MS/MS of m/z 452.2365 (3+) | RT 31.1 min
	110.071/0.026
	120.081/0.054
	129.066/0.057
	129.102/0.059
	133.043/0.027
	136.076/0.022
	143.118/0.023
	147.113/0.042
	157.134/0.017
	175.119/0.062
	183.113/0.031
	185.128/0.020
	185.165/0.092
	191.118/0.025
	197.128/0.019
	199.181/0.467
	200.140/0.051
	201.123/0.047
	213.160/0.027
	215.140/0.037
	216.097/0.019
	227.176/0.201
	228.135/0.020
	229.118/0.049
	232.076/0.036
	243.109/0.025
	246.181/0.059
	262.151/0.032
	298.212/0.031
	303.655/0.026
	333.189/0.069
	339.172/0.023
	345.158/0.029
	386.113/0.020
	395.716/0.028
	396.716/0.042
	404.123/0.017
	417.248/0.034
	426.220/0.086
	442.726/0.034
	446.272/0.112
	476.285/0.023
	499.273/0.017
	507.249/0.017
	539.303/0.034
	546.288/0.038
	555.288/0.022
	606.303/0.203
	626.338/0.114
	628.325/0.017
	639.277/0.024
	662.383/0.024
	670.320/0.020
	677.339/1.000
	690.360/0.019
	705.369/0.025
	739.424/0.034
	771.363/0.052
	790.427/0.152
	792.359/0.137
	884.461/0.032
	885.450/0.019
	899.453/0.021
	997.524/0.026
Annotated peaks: 626.338: y6, 185.165: a2, 426.220: y4, 175.119: y1, 739.424: y7, 539.303: y5, 213.160: b2, 133.043: imm. C(cam), 110.071: imm. H, 899.453: y8, 507.249: y9++
Peptide candidates:
- VLENC(cam)LSLGGHR (prob. 90%)
Molecular formula: C56H95N19O18S
Calculated mass: 1353.6823 Da
Error: +3.9 ppm
Explained intensity: 13%
Bond coverage: 8 of 11
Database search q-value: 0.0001
Protein: WD repeat-containing protein 91 (Wdr91, Q7TMQ7)
Residues: 701-712
Observed mass: 1353.688 Da

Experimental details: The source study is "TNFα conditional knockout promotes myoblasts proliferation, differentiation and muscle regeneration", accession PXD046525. Organism(s): Mus musculus. Sample conditions: material: primary myoblasts; genotype: floxed control (Tnf flox); time: 2 days differentiation; extract: cytoplasmic protein fraction. The digestion used trypsin. Acquisition details: instrument Orbitrap Exploris 480, fragmentation HCD.